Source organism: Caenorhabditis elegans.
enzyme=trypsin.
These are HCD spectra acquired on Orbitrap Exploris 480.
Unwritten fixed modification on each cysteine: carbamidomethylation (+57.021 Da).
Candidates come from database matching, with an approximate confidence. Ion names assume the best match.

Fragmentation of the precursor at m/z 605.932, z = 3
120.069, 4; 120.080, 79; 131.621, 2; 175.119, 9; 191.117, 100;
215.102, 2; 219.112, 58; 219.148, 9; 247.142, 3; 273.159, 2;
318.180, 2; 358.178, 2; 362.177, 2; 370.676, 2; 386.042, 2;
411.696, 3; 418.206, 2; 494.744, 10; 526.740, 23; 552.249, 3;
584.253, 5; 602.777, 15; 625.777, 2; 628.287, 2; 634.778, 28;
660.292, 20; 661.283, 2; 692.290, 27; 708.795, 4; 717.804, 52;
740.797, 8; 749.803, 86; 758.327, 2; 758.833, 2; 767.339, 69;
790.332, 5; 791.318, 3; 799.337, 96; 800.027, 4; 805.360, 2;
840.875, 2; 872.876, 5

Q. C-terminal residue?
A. Arginine (R)

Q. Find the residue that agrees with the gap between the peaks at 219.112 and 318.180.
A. The separation is 99.068, consistent with valine (V) at residue mass 99.068.

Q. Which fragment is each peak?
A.
175.119 y1 +R
418.206 y3 +NE
411.696 y6^2 +TM[Oxidation]R
526.740 y8^2 +TE
584.253 y9^2 +D
634.778 y10^2 +T
692.290 y11^2 +D
749.803 y12^2 +D
799.337 y13^2 +V
872.876 y14^2 +F
219.112 b2 +AF
318.180 b3 +V
805.360 y6-NH3
494.744 y8-CH4SO^2
602.777 y10-CH4SO^2
625.777 y10-H2O^2
660.292 y11-CH4SO^2
717.804 y12-CH4SO^2
740.797 y12-H2O^2
767.339 y13-CH4SO^2
790.332 y13-H2O^2
840.875 y14-CH4SO^2
191.117 a2
215.102 VD internal
219.148 FV-CO internal
247.142 FV internal
120.080 Imm-F

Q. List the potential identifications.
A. AFVDDTDTETM[Oxidation]RNER, secure

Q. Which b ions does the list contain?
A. b2 and b3.

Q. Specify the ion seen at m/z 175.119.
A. What appears at m/z 175.119 is y1, namely the last residue (R), charge 1+.